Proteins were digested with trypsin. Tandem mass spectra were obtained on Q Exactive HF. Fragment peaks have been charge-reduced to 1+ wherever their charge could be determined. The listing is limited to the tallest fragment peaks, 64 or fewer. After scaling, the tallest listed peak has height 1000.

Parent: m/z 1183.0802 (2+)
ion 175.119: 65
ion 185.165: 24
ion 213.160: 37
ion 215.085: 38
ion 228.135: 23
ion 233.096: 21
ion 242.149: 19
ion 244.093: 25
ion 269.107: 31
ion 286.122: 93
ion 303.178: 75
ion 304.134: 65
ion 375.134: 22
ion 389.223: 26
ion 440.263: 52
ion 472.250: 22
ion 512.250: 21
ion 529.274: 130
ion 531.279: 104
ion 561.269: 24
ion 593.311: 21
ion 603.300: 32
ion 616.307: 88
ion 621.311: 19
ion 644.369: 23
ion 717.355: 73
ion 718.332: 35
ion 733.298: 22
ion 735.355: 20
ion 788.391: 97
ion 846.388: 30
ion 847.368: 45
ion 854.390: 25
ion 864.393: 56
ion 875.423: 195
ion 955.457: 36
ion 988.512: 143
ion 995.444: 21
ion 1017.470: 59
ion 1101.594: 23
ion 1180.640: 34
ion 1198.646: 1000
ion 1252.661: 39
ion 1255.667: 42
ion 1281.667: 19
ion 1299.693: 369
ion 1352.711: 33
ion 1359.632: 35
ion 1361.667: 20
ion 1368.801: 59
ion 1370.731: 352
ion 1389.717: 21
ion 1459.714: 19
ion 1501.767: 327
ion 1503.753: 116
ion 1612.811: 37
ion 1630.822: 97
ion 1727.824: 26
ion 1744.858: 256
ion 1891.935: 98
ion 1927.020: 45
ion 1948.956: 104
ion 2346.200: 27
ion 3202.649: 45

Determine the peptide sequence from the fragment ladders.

Precursor (2+) at m/z 1183.0802: neutral mass 2364.146 Da.

Take water plus a proton (19.018) as the start and read the y series from the C-terminus:
y1 175.119: +156.101 = R
y? 303.178: +128.059 = maybe Q, or A + G; order not shown
y? 529.274: +226.096 = maybe E + P; order not shown
y? 616.307: +87.033 = S
y? 717.355: +101.048 = T
y? 788.391: +71.036 = A
y? 875.423: +87.032 = S
y? 988.512: +113.089 = L/I
y? 1101.594: +113.082 = L/I
y? 1198.646: +97.052 = P
y? 1299.693: +101.047 = T
y? 1370.731: +71.038 = A
y? 1501.767: +131.036 = M
y? 1630.822: +129.055 = E
y? 1744.858: +114.036 = N
y? 1891.935: +147.077 = F
y? 1948.956: +57.021 = G
Intact peptide (MH+) less the final y ion: 416.20 = a gap, not read here

b series | from N-terminus | start H+ (1.007):
b2 233.096: +232.089 = maybe M + T; order not shown
b3 304.134: +71.038 = A
b? 621.311: +317.177 = a gap, not read here
b? 735.355: +114.044 = N
b? 864.393: +129.038 = E
b? 995.444: +131.051 = M

Across the two ladders, b 304.134 to the complement of y 1948.956: 113.07 = L/I

These singly charged ions give only part of the sequence: [232.089 Da]ALGFNEMATPLLSATS[226.096 Da][128.059 Da]R. L = Leu or Ile.

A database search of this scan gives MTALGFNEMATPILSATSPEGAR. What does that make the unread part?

MT weighs 232.088, for the gap of 232.089.
PE weighs 226.095, for the gap of 226.096.
GA weighs 128.059, for the gap of 128.059.
Total: 2364.145 Da calculated, 2364.146 Da from the precursor.

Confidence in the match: firm
Peak identities: y1 (175.119); b2-H2O (215.085); b2 (233.096); int(ALG) (242.149); int(NE) (244.093); b3-H2O (286.122); y3 (303.178); b3 (304.134); int(NEM) (375.134); y5-NH3 (512.250); y5 (529.274); a6 (593.311); b6-H2O (603.300); y6 (616.307); b6 (621.311); y7 (717.355); b7-NH3 (718.332); b7 (735.355); y8 (788.391); b8-H2O (846.388); b8-NH3 (847.368); b8 (864.393); y9 (875.423); y10 (988.512); b9 (995.444); y11 (1101.594); y12-H2O (1180.640); y12 (1198.646); y13 (1299.693); y14-H2O (1352.711); y14 (1370.731); y15 (1501.767); y16-H2O (1612.811); y16 (1630.822); y17-NH3 (1727.824); y17 (1744.858); y18 (1891.935); y19 (1948.956)